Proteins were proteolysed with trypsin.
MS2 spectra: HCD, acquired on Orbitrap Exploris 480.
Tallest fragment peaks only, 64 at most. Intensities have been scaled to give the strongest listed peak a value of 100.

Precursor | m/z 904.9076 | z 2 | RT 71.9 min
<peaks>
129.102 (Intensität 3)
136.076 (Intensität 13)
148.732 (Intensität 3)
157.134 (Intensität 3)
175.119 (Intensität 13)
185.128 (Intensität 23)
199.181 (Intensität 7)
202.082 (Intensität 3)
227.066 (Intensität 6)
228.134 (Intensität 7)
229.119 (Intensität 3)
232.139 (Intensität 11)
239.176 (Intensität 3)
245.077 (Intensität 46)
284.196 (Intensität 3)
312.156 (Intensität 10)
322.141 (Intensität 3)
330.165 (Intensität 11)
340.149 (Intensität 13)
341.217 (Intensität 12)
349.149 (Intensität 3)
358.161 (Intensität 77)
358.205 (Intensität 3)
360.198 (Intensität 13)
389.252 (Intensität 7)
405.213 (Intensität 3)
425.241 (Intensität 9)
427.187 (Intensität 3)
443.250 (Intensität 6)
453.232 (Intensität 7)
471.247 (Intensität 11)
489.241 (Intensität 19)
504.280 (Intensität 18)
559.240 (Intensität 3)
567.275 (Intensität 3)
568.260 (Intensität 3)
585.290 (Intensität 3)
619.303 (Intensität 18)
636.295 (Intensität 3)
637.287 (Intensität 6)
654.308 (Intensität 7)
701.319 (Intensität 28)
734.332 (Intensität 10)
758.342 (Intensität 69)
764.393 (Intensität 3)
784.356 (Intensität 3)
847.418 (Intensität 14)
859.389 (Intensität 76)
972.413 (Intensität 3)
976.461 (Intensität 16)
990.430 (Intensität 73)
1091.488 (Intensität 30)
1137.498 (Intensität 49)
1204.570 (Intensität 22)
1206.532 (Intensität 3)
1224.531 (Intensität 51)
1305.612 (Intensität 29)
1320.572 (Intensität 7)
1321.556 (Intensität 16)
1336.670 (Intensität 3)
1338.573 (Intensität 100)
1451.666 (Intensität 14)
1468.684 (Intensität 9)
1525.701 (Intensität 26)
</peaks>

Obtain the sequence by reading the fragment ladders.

The precursor is at m/z 904.9076, its charge is 2+, and its neutral mass is 1807.801 Da.

The y series goes from the C-terminus, and its starting value is water plus a proton (19.018):
y1 175.119: +156.101 = R
y2 232.139: +57.020 = G
y3 360.198: +128.059 = Q
y4 489.241: +129.043 = E
y6 701.319: +212.078 = a gap that may be D + P (this step gives no order)
y7 758.342: +57.023 = G
y8 859.389: +101.047 = T
y9 990.430: +131.041 = M
y10 1137.498: +147.068 = F
y11 1224.531: +87.033 = S
y12 1338.573: +114.042 = N
y13 1451.666: +113.093 = L/I
Step from the last y ion to MH+: 357.14 = an unresolved gap

The b ladder begins at 1.007 (a proton) and is read from the N-terminus:
b2 245.077: +244.070 = a gap that may be D + E, or M(+15.99) + P (this step gives no order)
b3 358.161: +113.084 = L/I
b4 471.247: +113.086 = L/I
b5 585.290: +114.043 = N
b 1320.572: +735.282 = an unresolved gap

Sequence with mass gaps: [gap 244.070]LLNSFMTG[gap 212.078]EQGR. Any L could be I.

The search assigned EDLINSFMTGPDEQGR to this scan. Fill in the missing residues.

244.070 = ED (calculated 244.070)
212.078 = PD (calculated 212.080)
Whole peptide: calculated 1807.805 Da, measured 1807.801.

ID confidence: 0.99
Labelled peaks: [(175.12, "y1"), (202.08, "internal NS"), (227.07, "b2-H2O"), (228.13, "internal IN"), (229.12, "internal DL"), (232.14, "y2"), (245.08, "b2"), (330.17, "a3"), (340.15, "b3-H2O"), (341.22, "internal LIN"), (349.15, "internal NSF"), (358.16, "b3"), (360.20, "y3"), (443.25, "a4"), (453.23, "b4-H2O"), (471.25, "b4"), (489.24, "y4"), (567.28, "b5-H2O"), (568.26, "b5-NH3"), (585.29, "b5"), (654.31, "b6-H2O"), (701.32, "y6"), (758.34, "y7"), (859.39, "y8"), (972.41, "y9-H2O"), (990.43, "y9"), (1137.50, "y10"), (1224.53, "y11"), (1320.57, "b12"), (1321.56, "y12-NH3"), (1338.57, "y12"), (1451.67, "y13")]